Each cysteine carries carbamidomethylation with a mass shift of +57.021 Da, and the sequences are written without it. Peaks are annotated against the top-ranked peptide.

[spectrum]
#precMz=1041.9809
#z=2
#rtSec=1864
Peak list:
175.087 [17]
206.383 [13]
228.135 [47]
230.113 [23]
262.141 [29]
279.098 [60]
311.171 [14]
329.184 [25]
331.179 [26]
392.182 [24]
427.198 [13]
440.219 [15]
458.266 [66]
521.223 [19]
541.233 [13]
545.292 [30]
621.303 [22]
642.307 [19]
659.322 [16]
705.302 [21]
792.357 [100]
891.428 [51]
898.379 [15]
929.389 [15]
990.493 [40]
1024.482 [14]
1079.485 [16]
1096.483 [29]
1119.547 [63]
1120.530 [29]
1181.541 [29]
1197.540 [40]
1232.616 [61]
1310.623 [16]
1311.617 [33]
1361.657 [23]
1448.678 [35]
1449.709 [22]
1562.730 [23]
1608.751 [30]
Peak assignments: 792.357 is y7, 458.266 is y4, 1119.547 is y10, 1232.616 is y11, 279.098 is b2, 891.428 is y8, 990.493 is y9, 1448.678 is y13, 545.292 is y5, 262.141 is y2, 392.182 is b3, 1361.657 is y12, 1562.730 is y14, 521.223 is b4
Top hit: YDLENSELEVVSCSPVDK
Reliability: 99%
Precursor error: +0.4 ppm
Explained intensity: 52%
Cleavages seen: 13 of 17
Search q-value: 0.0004
Observed mass: 2081.947 Da
Stretches of unproven order: Y1-D2, S12-C13, P15-V16, D17-K18

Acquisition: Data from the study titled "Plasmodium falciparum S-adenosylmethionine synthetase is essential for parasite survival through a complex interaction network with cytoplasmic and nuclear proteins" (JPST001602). The sample: organism: Plasmodium falciparum; strain: NF54; extract: streptavidin pull-down of biotinylated proteins; method: nanoLC-MS/MS Orbitrap Exploris 480 DDA positive mode. Digestion of the proteins employed trypsin. The experiment used HCD for fragmentation.